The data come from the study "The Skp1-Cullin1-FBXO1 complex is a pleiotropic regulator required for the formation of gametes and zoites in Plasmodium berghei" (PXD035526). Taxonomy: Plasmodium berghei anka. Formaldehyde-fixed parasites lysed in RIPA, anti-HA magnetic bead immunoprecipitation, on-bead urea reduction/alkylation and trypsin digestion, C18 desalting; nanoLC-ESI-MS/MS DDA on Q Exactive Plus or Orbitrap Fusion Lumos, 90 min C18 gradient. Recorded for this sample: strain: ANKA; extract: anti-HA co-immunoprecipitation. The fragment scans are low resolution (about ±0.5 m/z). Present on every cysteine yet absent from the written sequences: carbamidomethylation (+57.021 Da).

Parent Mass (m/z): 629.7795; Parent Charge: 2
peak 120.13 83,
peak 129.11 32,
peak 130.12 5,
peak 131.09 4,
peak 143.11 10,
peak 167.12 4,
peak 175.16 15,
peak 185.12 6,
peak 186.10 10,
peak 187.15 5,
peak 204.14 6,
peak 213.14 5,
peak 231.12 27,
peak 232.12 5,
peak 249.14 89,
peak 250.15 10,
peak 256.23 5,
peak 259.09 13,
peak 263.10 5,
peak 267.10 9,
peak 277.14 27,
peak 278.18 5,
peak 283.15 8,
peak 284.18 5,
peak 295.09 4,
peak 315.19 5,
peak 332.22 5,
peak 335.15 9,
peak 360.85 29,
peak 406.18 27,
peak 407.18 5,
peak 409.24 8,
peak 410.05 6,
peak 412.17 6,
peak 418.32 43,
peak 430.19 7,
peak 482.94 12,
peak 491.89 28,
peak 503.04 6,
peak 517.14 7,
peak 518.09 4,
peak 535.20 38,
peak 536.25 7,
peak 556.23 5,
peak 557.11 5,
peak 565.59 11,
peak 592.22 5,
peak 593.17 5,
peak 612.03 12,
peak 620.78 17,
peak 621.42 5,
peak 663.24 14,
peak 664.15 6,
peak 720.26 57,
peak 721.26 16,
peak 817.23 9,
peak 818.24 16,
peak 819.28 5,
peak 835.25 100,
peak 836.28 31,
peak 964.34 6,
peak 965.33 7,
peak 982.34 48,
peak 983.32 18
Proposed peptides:
  EFFN(deam)GKEACR: confident, 99%
Modified residues: deamidation on N4
Molecular formula: C54H79N15O18S
Monoisotopic mass: 1257.5448 Da
Precursor mass error: -0.3 ppm
Observed mass: 1257.544 Da
Order taken from the database: E1-F2, E7-A8
Peak assignments: 120.13 (immonium F), 175.16 (y1), 249.14 (a2), 259.09 (b2-18), 277.14 (b2), 332.22 (y5^2+), 335.15 (y2), 360.85 (y6^2+), 406.18 (y3 or b3-18), 409.24 (y7-18^2+), 418.32 (y7^2+), 491.89 (y8^2+), 517.14 (y4-18), 535.20 (y4), 536.25 (y4 iso1), 620.78 (precursor-18^2+), 663.24 (y5), 664.15 (y5 iso1), 720.26 (y6), 721.26 (y6 iso1), 817.23 (y7-18), 818.24 (y7-17), 819.28 (y7-17 iso1), 835.25 (y7), 836.28 (y7 iso1), 964.34 (y8-18), 965.33 (y8-17), 982.34 (y8), 983.32 (y8 iso1)